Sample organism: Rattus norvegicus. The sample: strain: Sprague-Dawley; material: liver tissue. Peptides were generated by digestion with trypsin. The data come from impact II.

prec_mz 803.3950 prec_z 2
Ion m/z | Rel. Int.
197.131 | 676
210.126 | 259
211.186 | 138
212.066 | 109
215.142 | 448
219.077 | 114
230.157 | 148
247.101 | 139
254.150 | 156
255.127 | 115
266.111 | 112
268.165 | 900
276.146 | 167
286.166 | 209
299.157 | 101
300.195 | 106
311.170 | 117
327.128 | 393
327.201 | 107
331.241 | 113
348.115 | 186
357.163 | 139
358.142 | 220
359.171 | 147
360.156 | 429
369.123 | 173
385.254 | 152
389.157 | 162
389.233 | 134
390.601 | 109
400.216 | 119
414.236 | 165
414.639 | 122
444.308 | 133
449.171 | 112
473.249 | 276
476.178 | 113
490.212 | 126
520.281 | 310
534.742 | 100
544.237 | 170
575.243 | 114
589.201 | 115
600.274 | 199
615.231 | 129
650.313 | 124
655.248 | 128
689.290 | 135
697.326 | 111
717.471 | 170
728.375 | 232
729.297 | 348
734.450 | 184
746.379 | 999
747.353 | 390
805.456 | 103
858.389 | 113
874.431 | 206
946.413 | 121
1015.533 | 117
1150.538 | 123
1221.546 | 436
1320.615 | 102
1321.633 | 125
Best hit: LTAVSMEQPEMLEK
Confidence in the match: confident, 99%
PTMs: none; Elemental formula: C68H116N16O24S2; Calculated monoisotopic mass: 1604.7790 Da; Mass error: -2.2 ppm; Explained intensity: 37%; Cleavages seen: 7 of 13; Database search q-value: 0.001; Protein: Glutathione S-transferase kappa 1 (Gstk1, P24473); Residues: 103-116; Organism: Rattus norvegicus; Observed mass: 1604.775 Da
Fragment assignments:
| m/z | ion |
|---|---|
| 746.379 | y6 |
| 268.165 | b3-H2O |
| 197.131 | b2-H2O |
| 215.142 | b2 |
| 1221.546 | y10 |
| 520.281 | y4 |
| 728.375 | y6-H2O |
| 358.142 | int(PEM) |
| 874.431 | y7 |
| 389.233 | y3 |
| 476.178 | int(SMEQ) |
| 1320.615 | y11 |